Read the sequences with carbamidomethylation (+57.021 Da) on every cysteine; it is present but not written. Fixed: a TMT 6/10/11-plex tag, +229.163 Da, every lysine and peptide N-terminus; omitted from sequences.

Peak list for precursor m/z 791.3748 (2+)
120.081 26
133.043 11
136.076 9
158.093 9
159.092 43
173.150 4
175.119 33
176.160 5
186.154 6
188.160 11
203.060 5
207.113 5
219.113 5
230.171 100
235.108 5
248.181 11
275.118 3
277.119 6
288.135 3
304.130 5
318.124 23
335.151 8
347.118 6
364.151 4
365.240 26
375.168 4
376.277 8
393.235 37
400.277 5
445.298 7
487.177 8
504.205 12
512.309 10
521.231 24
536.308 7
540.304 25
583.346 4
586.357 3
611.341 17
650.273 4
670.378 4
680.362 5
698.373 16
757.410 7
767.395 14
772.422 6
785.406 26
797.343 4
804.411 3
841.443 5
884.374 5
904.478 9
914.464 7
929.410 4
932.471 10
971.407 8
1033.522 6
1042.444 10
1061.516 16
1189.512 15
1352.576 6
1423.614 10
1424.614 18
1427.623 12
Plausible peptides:
1. YFASSFEWCR - firm, 99%
Chemical formula: C71[13C]4H101N16[15N]O19S
Calculated monoisotopic mass: 1580.7285 Da
Precursor mass error: +4.1 ppm
Intensity explained: 79%
Bonds covered: 9 of 9
Protein match: F-box only protein 2 (Fbxo2, Q80UW2)
Location: 172-181
Species: Mus musculus
Identified fragments: immonium F = 120.081; immonium C(cam) = 133.043; immonium Y = 136.076; y1-NH3 = 158.093; immonium W = 159.092; y1 = 175.119; int SF-CO = 207.113; int FA = 219.113; whole tag = 230.171; int SF = 235.108; int FE = 277.119; y2-NH3 = 318.124; y2 = 335.151; int WC = 347.118; int SFE = 364.151; a1 = 365.240; b1 = 393.235; y3-NH3 = 504.205; a2 = 512.309; y3 = 521.231; b2 = 540.304; a3 = 583.346; b3 = 611.341; y4 = 650.273; a4 = 670.378; b4-H2O = 680.362; b4 = 698.373; a5 = 757.410; b5-H2O = 767.395; b5 = 785.406; y5 = 797.343; y6 = 884.374; a6 = 904.478; b6-H2O = 914.464; b6 = 932.471; y7 = 971.407; a7 = 1033.522; y8 = 1042.444; b7 = 1061.516; y9 = 1189.512

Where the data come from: Source organism: Mus musculus. Conditions of this sample: material: spinal cord, Triton X-100 insoluble fraction; extract: 0.5% Triton X-100 insoluble fraction. Proteins were proteolysed with trypsin. Acquisition instrument: Orbitrap Fusion Lumos.